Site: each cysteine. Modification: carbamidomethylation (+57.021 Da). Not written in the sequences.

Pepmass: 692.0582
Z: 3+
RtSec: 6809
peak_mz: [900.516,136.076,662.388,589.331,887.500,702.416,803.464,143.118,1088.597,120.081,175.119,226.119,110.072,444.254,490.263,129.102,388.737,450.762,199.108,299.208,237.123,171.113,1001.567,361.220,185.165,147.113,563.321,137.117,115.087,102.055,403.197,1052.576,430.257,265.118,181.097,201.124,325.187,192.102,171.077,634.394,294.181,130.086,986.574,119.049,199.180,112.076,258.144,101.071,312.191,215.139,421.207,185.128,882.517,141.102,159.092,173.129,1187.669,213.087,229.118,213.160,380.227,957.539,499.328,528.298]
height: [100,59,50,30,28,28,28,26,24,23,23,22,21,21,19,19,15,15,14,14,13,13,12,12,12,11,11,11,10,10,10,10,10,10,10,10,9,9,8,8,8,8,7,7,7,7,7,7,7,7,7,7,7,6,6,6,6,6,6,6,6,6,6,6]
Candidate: [Acetyl]-YTKKVPQVSTPTLVEVSR - near certain
Chemical formula: C93H156N24O29 | Mass error: +2.8 ppm | Cleavages seen: 13 of 17 | Protein: Albumin (ALB, P02768) | Taxon: Homo sapiens | Order taken from the database: Y1-K4, V16-S17
Fragment matches:
101.071 immonium Q
102.055 immonium E
136.076 immonium Y
171.113 internal TP-CO
175.119 y1
181.097 internal TP-H2O
185.165 internal LV-CO
199.108 internal TP
201.124 internal VE-CO
213.160 internal LV
215.139 internal TL
226.119 internal PQ
229.118 internal VE
237.123 y4-NH3^2+
294.181 internal PTL-H2O
312.191 internal PTL
325.187 internal VPQ
361.220 y3
380.227 b6^2+
444.254 b7^2+
450.762 y8^2+
490.263 y4
528.298 b9-H2O^2+
563.321 b4
589.331 y5
634.394 a5
662.388 b5
702.416 y6
803.464 y7
887.500 b7
900.516 y8
986.574 b8
1001.567 y9
1088.597 y10
1187.669 y11

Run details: The biological source of the sample is Homo sapiens. enzyme=trypsin. Fragmentation = HCD.